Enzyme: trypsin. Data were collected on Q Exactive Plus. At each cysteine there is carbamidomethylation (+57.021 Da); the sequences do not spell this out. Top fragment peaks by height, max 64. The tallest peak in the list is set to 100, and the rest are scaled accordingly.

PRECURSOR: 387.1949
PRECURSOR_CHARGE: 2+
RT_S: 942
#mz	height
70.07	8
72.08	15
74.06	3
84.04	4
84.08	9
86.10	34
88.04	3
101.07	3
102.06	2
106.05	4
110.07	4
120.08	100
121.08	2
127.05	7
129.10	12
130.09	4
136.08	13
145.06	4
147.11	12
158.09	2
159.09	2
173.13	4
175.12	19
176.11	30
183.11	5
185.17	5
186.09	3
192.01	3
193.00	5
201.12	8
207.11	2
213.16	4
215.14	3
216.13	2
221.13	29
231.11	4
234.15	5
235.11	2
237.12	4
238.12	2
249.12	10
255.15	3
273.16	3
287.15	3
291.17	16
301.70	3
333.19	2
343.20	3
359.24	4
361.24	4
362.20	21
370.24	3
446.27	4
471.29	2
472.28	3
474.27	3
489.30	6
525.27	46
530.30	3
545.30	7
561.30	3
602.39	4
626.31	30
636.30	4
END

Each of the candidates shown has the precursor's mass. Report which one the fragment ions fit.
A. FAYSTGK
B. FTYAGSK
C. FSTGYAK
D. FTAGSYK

Candidate B.

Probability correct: 0.99
Ion assignments:
y1 147.11
y2 234.15
y3 291.17
y4 362.20
y5 525.27
y6 626.31
b2 249.12
y1-H2O 129.10
y1-NH3 130.09
y2-H2O 216.13
y3-H2O 273.16
b2-H2O 231.11
a2 221.13
int(GS-H2O) 127.05
int(GS) 145.06
int(YA-CO) 207.11
int(YA) 235.11
imm(T) 74.06
imm(K-NH3) 84.08
imm(F) 120.08
imm(Y) 136.08